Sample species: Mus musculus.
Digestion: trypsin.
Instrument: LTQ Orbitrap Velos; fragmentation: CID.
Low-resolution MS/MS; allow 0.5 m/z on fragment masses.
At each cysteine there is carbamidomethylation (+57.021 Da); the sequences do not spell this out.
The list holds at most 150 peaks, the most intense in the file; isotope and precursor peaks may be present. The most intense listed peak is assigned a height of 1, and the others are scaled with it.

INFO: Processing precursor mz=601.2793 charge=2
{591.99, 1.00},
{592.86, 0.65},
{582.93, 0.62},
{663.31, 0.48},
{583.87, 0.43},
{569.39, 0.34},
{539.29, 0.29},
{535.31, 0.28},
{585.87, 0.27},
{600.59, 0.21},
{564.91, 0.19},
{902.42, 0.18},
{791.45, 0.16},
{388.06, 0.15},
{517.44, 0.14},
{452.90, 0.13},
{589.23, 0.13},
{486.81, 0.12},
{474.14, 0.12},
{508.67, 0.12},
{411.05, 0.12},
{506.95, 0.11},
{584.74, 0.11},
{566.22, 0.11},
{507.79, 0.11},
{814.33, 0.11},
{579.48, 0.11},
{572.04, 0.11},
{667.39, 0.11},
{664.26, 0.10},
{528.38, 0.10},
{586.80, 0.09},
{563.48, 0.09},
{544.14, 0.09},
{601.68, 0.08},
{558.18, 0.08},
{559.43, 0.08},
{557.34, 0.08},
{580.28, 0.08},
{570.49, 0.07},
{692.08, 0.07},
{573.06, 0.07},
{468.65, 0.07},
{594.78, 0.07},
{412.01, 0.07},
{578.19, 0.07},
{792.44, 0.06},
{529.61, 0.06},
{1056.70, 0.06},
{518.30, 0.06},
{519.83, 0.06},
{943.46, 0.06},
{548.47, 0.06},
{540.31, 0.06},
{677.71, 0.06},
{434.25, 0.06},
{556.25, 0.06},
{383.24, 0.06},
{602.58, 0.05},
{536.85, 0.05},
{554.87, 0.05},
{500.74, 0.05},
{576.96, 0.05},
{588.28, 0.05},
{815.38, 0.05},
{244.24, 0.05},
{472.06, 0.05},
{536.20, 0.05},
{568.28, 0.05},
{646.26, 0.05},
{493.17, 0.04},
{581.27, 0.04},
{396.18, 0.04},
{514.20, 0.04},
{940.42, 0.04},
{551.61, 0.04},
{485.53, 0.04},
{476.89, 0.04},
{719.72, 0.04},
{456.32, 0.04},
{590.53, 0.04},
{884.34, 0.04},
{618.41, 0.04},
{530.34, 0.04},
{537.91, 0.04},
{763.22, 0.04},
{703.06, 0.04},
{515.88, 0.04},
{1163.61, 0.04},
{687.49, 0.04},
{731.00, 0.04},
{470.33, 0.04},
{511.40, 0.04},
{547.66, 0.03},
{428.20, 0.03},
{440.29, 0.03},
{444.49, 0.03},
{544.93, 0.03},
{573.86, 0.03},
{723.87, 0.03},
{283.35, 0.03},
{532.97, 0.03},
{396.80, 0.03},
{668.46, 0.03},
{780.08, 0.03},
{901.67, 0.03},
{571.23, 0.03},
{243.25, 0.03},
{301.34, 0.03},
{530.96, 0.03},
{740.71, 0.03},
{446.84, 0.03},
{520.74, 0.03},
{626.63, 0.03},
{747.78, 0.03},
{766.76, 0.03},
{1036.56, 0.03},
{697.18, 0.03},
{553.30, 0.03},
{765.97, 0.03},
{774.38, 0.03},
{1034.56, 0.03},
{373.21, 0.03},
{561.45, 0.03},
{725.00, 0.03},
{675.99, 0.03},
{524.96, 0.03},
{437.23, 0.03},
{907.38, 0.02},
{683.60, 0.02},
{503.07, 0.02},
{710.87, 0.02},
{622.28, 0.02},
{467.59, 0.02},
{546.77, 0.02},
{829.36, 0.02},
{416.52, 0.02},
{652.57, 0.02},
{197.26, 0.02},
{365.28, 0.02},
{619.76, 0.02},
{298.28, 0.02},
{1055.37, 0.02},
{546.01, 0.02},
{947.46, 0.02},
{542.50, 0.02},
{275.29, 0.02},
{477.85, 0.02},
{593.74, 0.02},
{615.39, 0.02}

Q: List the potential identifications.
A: {"[Gln->pyro-Glu]-QGELQQM[Oxidation]SGPK": "99%"}

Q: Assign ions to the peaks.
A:
244.24 → y2
535.31 → y5
663.31 → y6
791.45 → y7
452.90 → y8^2
517.44 → y9^2
539.29 → b5
667.39 → b6
814.33 → b7
1055.37 → b10
646.26 → y6-NH3
774.38 → y7-NH3
884.34 → b8-NH3
940.42 → b9-H2O
383.24 → a4
591.99 → p-H2O^2
536.20 → y5+i
540.31 → b5+i
664.26 → y6+i
668.46 → b6+i
792.44 → y7+i
815.38 → b7+i

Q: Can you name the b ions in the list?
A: b5, b6, b7 and b10.

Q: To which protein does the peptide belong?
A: Ephexin-1 (Ngef, Q8CHT1), residues 493 to 503.

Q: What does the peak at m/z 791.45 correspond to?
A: The peak at m/z 791.45 is assigned to y7, which represents the last 7 residues (QQMSGPK), charge 1+.